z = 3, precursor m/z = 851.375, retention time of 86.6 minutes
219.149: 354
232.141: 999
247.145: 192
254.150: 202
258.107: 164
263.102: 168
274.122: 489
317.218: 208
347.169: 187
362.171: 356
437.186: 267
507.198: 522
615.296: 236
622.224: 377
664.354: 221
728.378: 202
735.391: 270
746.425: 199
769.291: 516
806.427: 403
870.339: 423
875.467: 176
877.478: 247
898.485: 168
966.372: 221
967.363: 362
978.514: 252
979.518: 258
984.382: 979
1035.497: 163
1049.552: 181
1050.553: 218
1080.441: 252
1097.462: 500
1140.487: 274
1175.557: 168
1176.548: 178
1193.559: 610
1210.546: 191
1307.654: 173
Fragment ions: 232.14 is y2+ +GR; 347.17 is y3+ +N(deam); 507.20 is y4+ +C(cam); 622.22 is y5+ +D; 769.29 is y6+ +F; 870.34 is y7+ +T; 984.38 is y8+ +N; 1097.46 is y9+ +L; 1210.55 is y10+ +L; 247.15 is b2+ +VF; 362.17 is b3+ +D; 1140.49 is b10+; 966.37 is y8-H2O+; 967.36 is y8-NH3+; 1080.44 is y9-NH3+; 219.15 is a2+; 263.10 is internal FD
Proposed peptides:
- VFDFSLSNDDMALLNTFDC(cam)N(deam)GR [confident, 99%]
Protein match: NADP-dependent oxidoreductase domain-containing protein (PSYICH_LOCUS6027, A0A9P0CJZ4); Position in protein: 276-297; Organism: Psylliodes chrysocephalus; Measured neutral mass: 2551.103 Da; Residues whose order the peaks leave open: V1-F2, F4-D10, M11-A12, G21-R22

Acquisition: In terms of species, the sample is from Psylliodes chrysocephalus. The sample: material: whole body, adult females (pool of 4). Digested with trypsin. For these measurements the instrument was Q Exactive and fragmentation was done by HCD.